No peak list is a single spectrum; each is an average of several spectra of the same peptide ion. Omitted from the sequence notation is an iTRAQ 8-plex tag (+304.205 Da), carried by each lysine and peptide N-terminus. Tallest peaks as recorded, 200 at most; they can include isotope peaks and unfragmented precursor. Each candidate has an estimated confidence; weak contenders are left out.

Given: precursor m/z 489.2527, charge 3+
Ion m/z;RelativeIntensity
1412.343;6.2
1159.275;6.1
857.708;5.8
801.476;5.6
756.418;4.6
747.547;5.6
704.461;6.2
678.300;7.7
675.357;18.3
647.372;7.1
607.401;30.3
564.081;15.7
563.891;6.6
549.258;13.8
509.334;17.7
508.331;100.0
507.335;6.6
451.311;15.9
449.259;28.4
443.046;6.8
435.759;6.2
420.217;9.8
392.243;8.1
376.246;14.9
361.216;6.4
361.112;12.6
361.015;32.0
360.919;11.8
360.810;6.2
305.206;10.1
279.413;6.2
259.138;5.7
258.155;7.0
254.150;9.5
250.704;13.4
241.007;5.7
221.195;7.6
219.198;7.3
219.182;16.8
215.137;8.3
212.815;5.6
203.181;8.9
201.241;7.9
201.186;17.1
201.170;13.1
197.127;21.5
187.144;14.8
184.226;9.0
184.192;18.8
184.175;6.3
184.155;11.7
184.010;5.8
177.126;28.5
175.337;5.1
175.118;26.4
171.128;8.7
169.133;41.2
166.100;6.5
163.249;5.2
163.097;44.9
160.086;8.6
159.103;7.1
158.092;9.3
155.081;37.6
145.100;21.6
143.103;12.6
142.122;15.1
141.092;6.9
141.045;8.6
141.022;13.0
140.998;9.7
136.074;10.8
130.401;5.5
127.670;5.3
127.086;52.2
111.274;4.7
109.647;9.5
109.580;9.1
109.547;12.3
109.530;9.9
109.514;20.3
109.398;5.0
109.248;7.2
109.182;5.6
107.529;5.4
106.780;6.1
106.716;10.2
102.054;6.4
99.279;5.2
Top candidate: SGPELEESGTR
Assignment confidence: 90%
Close rivals: none in contention
PTMs: only the fixed ones
Elemental formula: C53[13C]7H100N17[15N]O24
Intensity explained: 14%
Protein match: Probable plastid-lipid-associated protein 3, chloroplastic (PAP3, O82291)
Order not fixed by the main ion series: P3-E4, S8-T10
Peak assignments:
m/z 102.054: Imm-E
m/z 158.092: y1-NH3
m/z 175.118: y1
m/z 258.155: y2-H2O
m/z 259.138: y2-NH3
m/z 305.206: whole tag
m/z 392.243: b1
m/z 420.217: y4
m/z 449.259: b2
m/z 549.258: y5
m/z 647.372: a4
m/z 675.357: b4
m/z 678.300: y6

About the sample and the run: The sample is from Arabidopsis thaliana. Fragmentation used: HCD.